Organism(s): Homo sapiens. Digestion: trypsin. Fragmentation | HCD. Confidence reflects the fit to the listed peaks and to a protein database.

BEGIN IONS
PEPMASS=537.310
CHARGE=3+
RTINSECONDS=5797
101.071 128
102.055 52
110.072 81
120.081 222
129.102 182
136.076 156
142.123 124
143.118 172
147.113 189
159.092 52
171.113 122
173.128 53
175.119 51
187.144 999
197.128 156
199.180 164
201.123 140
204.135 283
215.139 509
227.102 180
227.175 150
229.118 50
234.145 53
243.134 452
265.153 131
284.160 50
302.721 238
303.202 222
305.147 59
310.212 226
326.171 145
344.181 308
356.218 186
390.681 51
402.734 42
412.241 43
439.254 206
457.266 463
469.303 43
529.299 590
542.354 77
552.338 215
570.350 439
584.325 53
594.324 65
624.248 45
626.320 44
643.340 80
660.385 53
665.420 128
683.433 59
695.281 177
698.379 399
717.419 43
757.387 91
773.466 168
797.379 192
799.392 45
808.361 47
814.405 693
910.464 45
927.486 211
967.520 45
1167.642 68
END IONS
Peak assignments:
y1: 147.113
y2: 204.135
y3: 303.202
y5: 529.299
y5^2: 265.153
y6: 643.340
y7: 757.387
y8: 814.405
y9: 927.486
b2: 215.139
b4: 457.266
b5: 570.350
b6: 683.433
y1-H2O: 129.102
y6-NH3: 626.320
y8-NH3: 797.379
y9-NH3: 910.464
b2-H2O: 197.128
b3-H2O: 310.212
b4-H2O: 439.254
b5-H2O: 552.338
b6-H2O: 665.420
a2: 187.144
a5: 542.354
IG-CO internal: 143.118
IG internal: 171.113
LL-CO internal: 199.180
EV-CO internal: 201.123
PE internal: 227.102
LL internal: 227.175
EV internal: 229.118
LE internal: 243.134
PEV internal: 326.171
TLE internal: 344.181
LEL internal: 356.218
LELL internal: 469.303
Imm-E: 102.055
Top candidate: ITLELLIGNNPEVGK
Est. probability: 99%
Formula: C72H124N18O23 | Calculated monoisotopic mass: 1608.9087 Da | Protein: Protein-glutamine gamma-glutamyltransferase K (TGM1, P22735) | Location: 163-177 | Precursor neutral mass: 1608.908 Da